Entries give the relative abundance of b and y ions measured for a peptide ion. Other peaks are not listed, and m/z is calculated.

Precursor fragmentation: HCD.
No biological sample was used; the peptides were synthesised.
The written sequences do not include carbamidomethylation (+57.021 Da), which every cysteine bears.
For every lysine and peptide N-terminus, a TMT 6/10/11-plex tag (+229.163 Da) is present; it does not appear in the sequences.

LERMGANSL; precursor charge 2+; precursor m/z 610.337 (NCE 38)
132.102	39	y1
219.134	93	y2
333.177	12	y3
343.254	48	b1
380.223	11	b4 2+
408.734	20	b5 2+
444.252	18	b6 2+
472.297	54	b2
501.274	89	b7 2+
544.790	100	b8 2+
628.398	18	b3
748.377	48	y7
877.420	54	y8
887.497	23	b6
1001.540	20	b7

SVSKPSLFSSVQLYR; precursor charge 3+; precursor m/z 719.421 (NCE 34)
175.119	53	y1
317.202	21	b1
338.182	8	y2
416.271	15	b2
430.784	100	b4 2+
503.303	10	b3
522.826	32	b6 2+
579.368	59	b7 2+
652.903	38	b8 2+
696.419	19	b9 2+
739.935	49	b10 2+
765.425	10	y6
789.469	40	b11 2+
827.480	13	y12 2+
852.457	28	y7
853.498	99	b12 2+
860.561	7	b4
870.996	29	y13 2+
910.040	31	b13 2+
920.530	23	y14 2+
991.572	26	b14 2+
1112.610	7	y9
1199.642	8	y10
1296.695	56	y11

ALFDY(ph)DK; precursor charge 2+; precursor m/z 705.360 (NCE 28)
301.207	43	b1
376.276	100	y1
414.291	49	b2
491.303	4	y2
555.260	4	y6 2+
561.360	19	b3
676.387	51	b4
734.332	50	y3
849.359	16	y4
919.416	3	b5
996.428	33	y5
1034.443	47	b6
1109.512	21	y6

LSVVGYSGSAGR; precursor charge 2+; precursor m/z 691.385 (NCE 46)
175.119	64	y1
232.140	11	y2
303.178	12	y3
343.254	60	b1
390.210	8	y4
430.286	100	b2
529.355	64	b3
534.263	12	y6
628.423	31	b4
685.445	56	b5
697.326	8	y7
754.348	16	y8
848.508	13	b6
853.416	11	y9
935.540	4	b7
952.485	7	y10
992.561	3	b8
1039.517	18	y11

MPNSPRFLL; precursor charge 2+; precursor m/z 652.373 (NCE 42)
132.102	4	y1
245.186	10	y2
361.211	100	b1
456.750	33	b6 2+
458.263	4	b2
530.284	7	b7 2+
548.355	3	y4
572.306	30	b3
586.826	5	b8 2+
645.408	27	y5
659.338	54	b4
732.440	11	y6
846.483	11	y7
943.536	98	y8

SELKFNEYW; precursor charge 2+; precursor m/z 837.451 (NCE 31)
205.097	3	y1
317.202	6	b1
368.160	4	y2
446.245	13	b2
458.797	11	b4 2+
532.331	9	b5 2+
559.329	6	b3
589.353	23	b6 2+
653.874	100	b7 2+
735.406	72	b8 2+
916.587	5	b4
1063.655	3	b5
1115.572	7	y6
1177.698	4	b6
1228.656	8	y7
1306.741	5	b7
1357.699	5	y8
1469.804	1	b8